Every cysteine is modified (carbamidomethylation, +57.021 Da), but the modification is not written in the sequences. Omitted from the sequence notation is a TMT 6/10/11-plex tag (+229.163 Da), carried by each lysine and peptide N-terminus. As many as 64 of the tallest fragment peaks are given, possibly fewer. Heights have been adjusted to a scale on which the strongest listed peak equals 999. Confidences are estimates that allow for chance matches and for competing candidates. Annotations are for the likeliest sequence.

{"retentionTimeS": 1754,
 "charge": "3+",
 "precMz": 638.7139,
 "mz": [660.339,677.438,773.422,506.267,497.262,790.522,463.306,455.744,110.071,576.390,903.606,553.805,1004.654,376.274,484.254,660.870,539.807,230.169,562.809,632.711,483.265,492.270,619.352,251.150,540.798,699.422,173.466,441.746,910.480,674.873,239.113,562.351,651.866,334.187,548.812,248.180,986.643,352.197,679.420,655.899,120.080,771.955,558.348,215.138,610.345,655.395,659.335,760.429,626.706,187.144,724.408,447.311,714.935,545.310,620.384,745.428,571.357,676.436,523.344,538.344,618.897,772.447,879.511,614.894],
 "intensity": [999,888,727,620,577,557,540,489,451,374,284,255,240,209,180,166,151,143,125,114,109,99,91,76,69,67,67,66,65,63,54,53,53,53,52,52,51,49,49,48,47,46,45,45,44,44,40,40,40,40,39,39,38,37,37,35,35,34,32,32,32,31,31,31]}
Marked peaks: y1 (376.274) | y2 (463.306) | y3 (576.390) | y4 (677.438) | y5 (790.522) | y6 (903.606) | y7 (1004.654) | y8(2+) (571.357) | b3 (545.310) | b4 (660.339) | b5 (773.422) | b6 (910.480) | b6(2+) (455.744) | b7(2+) (506.267) | b8(2+) (562.809) | b9(2+) (619.352) | y7-18 (986.643) | y8-18(2+) (562.351) | y9-18(2+) (618.897) | b7-18(2+) (497.262) | b8-18(2+) (553.805) | b9-18(2+) (610.345) | b10-18(2+) (660.870) | a5 (745.428) | precursor-18(3+) (632.711) | internal-TL-28 (187.144) | internal-TL (215.138) | internal-HT (239.113) | internal-IH (251.150) | internal-IHT-18 (334.187) | internal-IHT (352.197) | imm H (110.071) | cleaved tag (230.169)
Matches:
  SVEDIHTLLTLSK 99%
Chemical formula: C80[13C]8H150N18[15N]2O26
Precursor mass error: -2.1 ppm
Cleavages seen: 10 of 12
Protein match: Eukaryotic translation initiation factor 3 subunit A (TIF32, G0SHB1)
Residues: 259-271
Species: Chaetomium thermophilum
Order not fixed by the main ion series: S1-E3

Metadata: The specimen is from Thermochaetoides thermophila. Sample conditions: strain: CGMCC 3.17990; material: mycelium; medium: CCM medium; time: 3 days growth; temperature: 30, 50 and 55 °C mixed in one TMT set; fraction: 14. Digestion: trypsin. The measurements used Q Exactive Plus as the mass spectrometer and HCD for fragmentation.